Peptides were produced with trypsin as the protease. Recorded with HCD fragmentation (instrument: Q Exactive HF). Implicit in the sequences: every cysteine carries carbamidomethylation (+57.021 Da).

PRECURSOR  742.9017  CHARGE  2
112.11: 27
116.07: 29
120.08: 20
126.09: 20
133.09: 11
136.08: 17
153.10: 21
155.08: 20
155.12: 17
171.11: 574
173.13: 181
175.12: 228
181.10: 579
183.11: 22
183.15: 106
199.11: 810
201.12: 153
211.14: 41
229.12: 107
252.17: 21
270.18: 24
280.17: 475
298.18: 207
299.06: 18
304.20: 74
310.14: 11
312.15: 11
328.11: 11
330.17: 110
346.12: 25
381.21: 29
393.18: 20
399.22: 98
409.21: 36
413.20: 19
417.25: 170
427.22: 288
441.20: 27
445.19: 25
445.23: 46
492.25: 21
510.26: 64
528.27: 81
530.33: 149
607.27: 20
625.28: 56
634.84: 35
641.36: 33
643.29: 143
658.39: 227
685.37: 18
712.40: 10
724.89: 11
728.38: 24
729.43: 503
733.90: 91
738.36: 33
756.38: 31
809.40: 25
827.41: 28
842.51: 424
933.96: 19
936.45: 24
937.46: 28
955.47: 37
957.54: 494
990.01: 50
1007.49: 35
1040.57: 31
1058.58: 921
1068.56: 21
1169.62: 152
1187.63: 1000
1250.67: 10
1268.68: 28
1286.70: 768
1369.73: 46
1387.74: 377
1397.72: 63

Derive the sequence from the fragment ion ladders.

The neutral mass calculated from the precursor m/z 742.9017 and charge 2+ is 1483.789 Da.

Here is the y series, read from the C-terminus and starting from water plus a proton (19.018):
y1 175.12: +156.10 = R
y3 417.25: +242.13 = a gap that could be E + L/I, or K + N
y4 530.33: +113.08 = L/I
y5 658.39: +128.06 = Q
y6 729.43: +71.04 = A
y7 842.51: +113.08 = L/I
y8 957.54: +115.03 = D
y9 1058.58: +101.04 = T
y10 1187.63: +129.05 = E
y11 1286.70: +99.07 = V
y12 1387.74: +101.04 = T
From: last y ion; to: whole peptide (MH+); difference: 97.06 = P

b fragments, read from the N-terminus, starting with one proton (1.007):
b2 199.11: +198.10 = a gap that could be P + T
b3 298.18: +99.07 = V
b4 427.22: +129.04 = E
b5 528.27: +101.05 = T
b6 643.29: +115.02 = D
b7 756.38: +113.09 = L/I
b8 827.41: +71.03 = A
b9 955.47: +128.06 = Q
b10 1068.56: +113.09 = L/I
Gap from the last b ion to MH+ - H2O: 398.23 = residues left unassigned

Combined: PTVETDLAQL{242.13}R. These steps give only the mass of each gap. L stands for leucine or isoleucine, which have the same mass.

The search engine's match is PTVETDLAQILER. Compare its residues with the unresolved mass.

The gap of 242.13 is LE, calculated 242.127.
The whole peptide comes to 1483.788 Da, against 1483.789 measured.

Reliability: 99%
Matched peaks:
* 175.12 = y(1)
* 417.25 = y(3)
* 530.33 = y(4)
* 658.39 = y(5)
* 729.43 = y(6)
* 842.51 = y(7)
* 957.54 = y(8)
* 1058.58 = y(9)
* 1187.63 = y(10)
* 1286.70 = y(11)
* 1387.74 = y(12)
* 199.11 = b(2)
* 298.18 = b(3)
* 427.22 = b(4)
* 528.27 = b(5)
* 643.29 = b(6)
* 756.38 = b(7)
* 827.41 = b(8)
* 955.47 = b(9)
* 1068.56 = b(10)
* 641.36 = y(5)-17
* 712.40 = y(6)-17
* 1040.57 = y(9)-18
* 1169.62 = y(10)-18
* 1268.68 = y(11)-18
* 634.84 = y(11)-18^2
* 1369.73 = y(12)-18
* 685.37 = y(12)-18^2
* 181.10 = b(2)-18
* 280.17 = b(3)-18
* 409.21 = b(4)-18
* 510.26 = b(5)-18
* 625.28 = b(6)-18
* 738.36 = b(7)-18
* 809.40 = b(8)-18
* 937.46 = b(9)-18
* 171.11 = a(2)
* 270.18 = a(3)
* 399.22 = a(4)
* 728.38 = a(7)
* 733.90 = parent-18^2
* 173.13 = int(TV-28)
* 183.11 = int(TV-18)
* 201.12 = int(TV)
* 229.12 = int(VE)
* 312.15 = int(TVE-18)
* 328.11 = int(ETD-18)
* 330.17 = int(TVE)
* 346.12 = int(ETD)
* 445.19 = int(VETD)